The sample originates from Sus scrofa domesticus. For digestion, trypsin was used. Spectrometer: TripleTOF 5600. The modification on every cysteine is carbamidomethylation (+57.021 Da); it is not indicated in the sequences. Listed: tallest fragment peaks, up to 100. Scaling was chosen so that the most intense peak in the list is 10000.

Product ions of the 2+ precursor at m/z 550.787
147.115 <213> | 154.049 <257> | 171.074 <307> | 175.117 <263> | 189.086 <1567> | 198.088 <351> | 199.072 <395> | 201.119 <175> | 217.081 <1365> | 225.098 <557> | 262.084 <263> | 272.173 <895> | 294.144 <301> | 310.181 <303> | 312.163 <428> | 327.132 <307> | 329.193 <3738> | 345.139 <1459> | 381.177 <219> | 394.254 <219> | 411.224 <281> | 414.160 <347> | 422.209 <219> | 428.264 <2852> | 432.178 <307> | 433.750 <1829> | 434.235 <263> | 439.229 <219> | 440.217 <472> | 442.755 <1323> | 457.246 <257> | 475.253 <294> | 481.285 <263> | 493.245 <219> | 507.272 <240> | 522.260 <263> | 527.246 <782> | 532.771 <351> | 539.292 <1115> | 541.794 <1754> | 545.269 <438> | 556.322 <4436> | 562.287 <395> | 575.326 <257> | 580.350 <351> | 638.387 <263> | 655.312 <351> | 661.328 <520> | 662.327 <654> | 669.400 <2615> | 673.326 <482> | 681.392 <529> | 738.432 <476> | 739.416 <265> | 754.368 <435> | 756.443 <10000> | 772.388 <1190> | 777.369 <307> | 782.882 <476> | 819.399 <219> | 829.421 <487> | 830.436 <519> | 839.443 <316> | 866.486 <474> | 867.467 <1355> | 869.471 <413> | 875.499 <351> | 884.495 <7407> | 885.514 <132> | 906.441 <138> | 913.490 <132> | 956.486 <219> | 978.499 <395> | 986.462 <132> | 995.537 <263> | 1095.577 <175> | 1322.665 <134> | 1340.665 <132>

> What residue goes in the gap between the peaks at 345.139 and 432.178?
The peaks are 87.039 apart, matching serine (S) with residue mass 87.032.

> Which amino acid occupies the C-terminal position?
Arginine (R)

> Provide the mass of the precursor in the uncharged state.
Neutral mass = 2 × (m/z − 1.00728) = 1099.559 Da.

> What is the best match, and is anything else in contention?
{"SEQSLQVGPR": 0.99}

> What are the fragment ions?
y7 = 756.443, y8 = 884.495, y5 = 556.322, y3 = 329.193, y4 = 428.264, y6 = 669.400, y8-H2O++ = 433.750, parent-H2O++ = 541.794, a2 = 189.086, b3 = 345.139, b2 = 217.081, y8-NH3 = 867.467, y8++ = 442.755, b7 = 772.388, y5-NH3 = 539.292, y2 = 272.173, b5-H2O = 527.246, b8 = 829.421, b6 = 673.326, y7-H2O = 738.432, y8-H2O = 866.486, b7-H2O = 754.368, y3-NH3 = 312.163, b2-H2O = 199.072, b6-H2O = 655.312, b4-H2O = 414.160, b3-H2O = 327.132, b4 = 432.178, y7-NH3 = 739.416, y1 = 175.117, y8-NH3++ = 434.235, y9-H2O = 995.537, y9++ = 507.272

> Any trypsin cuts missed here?
The peptide contains none.

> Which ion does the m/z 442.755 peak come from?
You are looking at y8++ at m/z 442.755, which corresponds to the last 8 residues (QSLQVGPR), charge 2+.

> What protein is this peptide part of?
Pyruvate kinase (PKM, A0A8D1R5D2), residues 74 to 83.

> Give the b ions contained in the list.
b2, b3, b4, b6, b7 and b8.